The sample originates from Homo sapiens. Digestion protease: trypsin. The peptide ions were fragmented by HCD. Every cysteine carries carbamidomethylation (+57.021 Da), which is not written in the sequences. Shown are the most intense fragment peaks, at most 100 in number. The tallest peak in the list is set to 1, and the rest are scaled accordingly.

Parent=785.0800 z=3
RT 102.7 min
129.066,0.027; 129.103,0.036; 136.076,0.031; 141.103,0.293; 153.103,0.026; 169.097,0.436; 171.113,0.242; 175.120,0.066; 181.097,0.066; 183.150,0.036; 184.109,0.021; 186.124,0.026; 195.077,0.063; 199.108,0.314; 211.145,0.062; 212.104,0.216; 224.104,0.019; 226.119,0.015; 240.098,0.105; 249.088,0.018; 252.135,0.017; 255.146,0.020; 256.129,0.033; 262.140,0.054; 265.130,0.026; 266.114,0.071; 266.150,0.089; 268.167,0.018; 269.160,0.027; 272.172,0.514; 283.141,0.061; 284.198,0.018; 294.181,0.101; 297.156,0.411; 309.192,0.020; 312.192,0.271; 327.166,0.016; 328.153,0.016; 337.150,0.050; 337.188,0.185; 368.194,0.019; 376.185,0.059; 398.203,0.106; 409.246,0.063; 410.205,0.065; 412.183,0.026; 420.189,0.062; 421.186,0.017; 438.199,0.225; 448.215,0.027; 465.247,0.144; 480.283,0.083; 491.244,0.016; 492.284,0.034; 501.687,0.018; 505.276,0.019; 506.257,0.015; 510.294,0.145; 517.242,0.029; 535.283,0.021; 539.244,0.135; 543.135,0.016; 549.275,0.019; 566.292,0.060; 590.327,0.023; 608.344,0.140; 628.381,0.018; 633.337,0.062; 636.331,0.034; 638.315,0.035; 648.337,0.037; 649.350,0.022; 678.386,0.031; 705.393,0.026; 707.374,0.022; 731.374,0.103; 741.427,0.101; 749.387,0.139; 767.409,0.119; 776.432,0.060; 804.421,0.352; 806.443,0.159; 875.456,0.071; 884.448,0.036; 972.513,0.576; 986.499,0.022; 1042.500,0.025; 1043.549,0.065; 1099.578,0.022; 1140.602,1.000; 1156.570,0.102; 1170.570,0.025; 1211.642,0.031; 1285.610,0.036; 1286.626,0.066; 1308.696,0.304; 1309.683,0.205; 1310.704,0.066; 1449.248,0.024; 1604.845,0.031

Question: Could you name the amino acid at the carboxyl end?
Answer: Arginine [R].

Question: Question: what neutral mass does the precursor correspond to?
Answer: 2352.218 Da; that is (m/z − 1.00728) times 3.

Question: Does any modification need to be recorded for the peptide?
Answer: Yes, report cyclisation to pyroglutamate on the N-terminus.

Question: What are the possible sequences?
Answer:
1. [Gln->pyro-Glu]-QQPTPLTPAQPAPAPAPATTTGTR (99%)

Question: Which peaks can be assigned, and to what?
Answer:
ion	m/z
y(12)	1140.602
y(10)	972.513
int PAQ	297.156
y(8)	804.421
y(14)	1308.696
int TPL	312.192
b(4)	438.199
a(2)	212.104
int PAPA	337.188
int PTPLT	510.294
int PAQPA	465.247
int PLTPAQ	608.344
b(7)	749.387
int TPAQ	398.203
b(2)	240.098
b(7)-H2O	731.374
int TPL-H2O	294.181
int PAP	266.150
int PLTPA	480.283
y(9)	875.456
y(1)	175.120
a(4)	410.205
y(11)	1043.549
int PTPL	409.246
b(4)-H2O	420.189
b(3)	337.150
b(6)	648.337
y(6)	636.331
y(17)	1604.845
y(13)	1211.642
b(5)-H2O	517.242
y(7)	707.374
y(5)	535.283
int AQPA	368.194
int PAPAPA	505.276
int QPT	327.166

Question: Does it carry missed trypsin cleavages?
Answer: None present.

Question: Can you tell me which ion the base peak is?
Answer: Identity of m/z 1140.602: y(12) - the last 12 residues (PAPAPATTTGTR), charge 1+.

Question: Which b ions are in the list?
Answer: b2, b3, b4, b6 and b7.

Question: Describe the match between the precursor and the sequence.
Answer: m/z calculated: 785.0764. Resulting error: +4.6 ppm.